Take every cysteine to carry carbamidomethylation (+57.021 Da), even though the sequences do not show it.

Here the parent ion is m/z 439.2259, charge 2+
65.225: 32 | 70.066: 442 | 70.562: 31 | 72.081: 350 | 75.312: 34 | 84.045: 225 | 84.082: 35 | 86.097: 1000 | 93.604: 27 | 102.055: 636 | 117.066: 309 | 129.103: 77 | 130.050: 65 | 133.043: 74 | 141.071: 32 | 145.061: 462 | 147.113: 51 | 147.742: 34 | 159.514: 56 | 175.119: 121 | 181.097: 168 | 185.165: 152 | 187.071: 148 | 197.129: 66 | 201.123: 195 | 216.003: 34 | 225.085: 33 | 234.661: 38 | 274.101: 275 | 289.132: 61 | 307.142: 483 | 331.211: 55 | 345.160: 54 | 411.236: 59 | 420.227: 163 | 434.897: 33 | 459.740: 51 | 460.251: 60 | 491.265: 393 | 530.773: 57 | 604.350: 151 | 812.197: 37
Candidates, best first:
#1 SGEIALCK	99%
Molecular formula: C36H64N10O13S
Mass error: -0.3 ppm
Explained intensity: 67%
Bond coverage: 6 of 7
Observed mass: 876.437 Da
Identified fragments:
  86.097 imm. L/I
  102.055 imm. E
  307.142 y2
  145.061 b2
  491.265 y4
  117.066 a2
  274.101 b3
  84.045 imm. E-H2O
  420.227 y3
  604.350 y5
  187.071 int. GE
  129.103 y1-H2O
  133.043 imm. C(cam)
  289.132 y2-H2O
  345.160 int. ALC
  147.113 y1
  84.082 imm. K-NH3

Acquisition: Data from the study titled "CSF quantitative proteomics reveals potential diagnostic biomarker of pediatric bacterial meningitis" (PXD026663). Sample organism: Homo sapiens. Sample details: material: cerebrospinal fluid. The protease here was trypsin. Spectra were acquired on Q Exactive. The peak lists were processed by MaxQuant, which moves fragments of known charge to their 1+ m/z.